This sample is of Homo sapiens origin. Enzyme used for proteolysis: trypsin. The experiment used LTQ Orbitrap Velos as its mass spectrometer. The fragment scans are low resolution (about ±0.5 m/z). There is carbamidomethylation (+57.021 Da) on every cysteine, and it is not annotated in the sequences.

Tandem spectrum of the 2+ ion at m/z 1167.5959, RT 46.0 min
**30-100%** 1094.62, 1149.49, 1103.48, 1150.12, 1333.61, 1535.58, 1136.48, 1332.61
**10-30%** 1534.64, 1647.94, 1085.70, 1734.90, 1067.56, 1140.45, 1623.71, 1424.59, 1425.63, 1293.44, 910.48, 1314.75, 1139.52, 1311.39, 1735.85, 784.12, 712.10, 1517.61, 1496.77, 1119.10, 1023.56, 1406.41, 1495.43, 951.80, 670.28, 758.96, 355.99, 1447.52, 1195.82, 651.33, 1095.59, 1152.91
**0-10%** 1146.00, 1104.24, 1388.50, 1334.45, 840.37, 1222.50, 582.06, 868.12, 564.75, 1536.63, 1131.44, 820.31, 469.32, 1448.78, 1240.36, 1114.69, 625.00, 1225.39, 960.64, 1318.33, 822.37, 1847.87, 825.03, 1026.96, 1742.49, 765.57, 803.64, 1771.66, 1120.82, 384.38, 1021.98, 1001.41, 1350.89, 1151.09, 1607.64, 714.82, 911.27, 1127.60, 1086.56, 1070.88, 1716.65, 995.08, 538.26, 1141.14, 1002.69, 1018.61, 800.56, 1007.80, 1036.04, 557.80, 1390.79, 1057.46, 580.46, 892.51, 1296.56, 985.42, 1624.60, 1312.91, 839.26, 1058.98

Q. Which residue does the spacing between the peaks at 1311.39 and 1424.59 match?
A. Delta = 113.20; match: leucine or isoleucine (L/I) (residue mass 113.08).

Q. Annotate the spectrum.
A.
m/z 839.26: y6
m/z 910.48: y7 +A
m/z 1023.56: y8 +L
m/z 1094.62: y9 +A
m/z 1332.61: y11 +HT
m/z 1447.52: y12 +D
m/z 1534.64: y13 +S
m/z 1647.94: y14 +I
m/z 1734.90: y15 +S
m/z 868.12: y15^2
m/z 1847.87: y16 +I
m/z 1067.56: y19^2 +NTA
m/z 800.56: b8
m/z 1139.52: b11 +SDH
m/z 1311.39: b13 +TA
m/z 1424.59: b14 +L
m/z 1623.71: b16 +AQ
m/z 822.37: y6-17
m/z 892.51: y7-18
m/z 1517.61: y13-17
m/z 758.96: y13-18^2
m/z 1716.65: y15-18
m/z 469.32: b5-18
m/z 670.28: b7-17
m/z 985.42: b10-17
m/z 1222.50: b12-18
m/z 1293.44: b13-18
m/z 1095.59: y9 isotope
m/z 1425.63: b14 isotope
m/z 1624.60: b16 isotope
m/z 1735.85: y15 isotope

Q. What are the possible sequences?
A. ISNTAISISDHTALAQFCKEK (confidence 0.99)

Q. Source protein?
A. Trifunctional purine biosynthetic protein adenosine-3 (GART, P22102), residues 45 to 65.

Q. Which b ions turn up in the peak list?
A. b8, b11, b13, b14 and b16.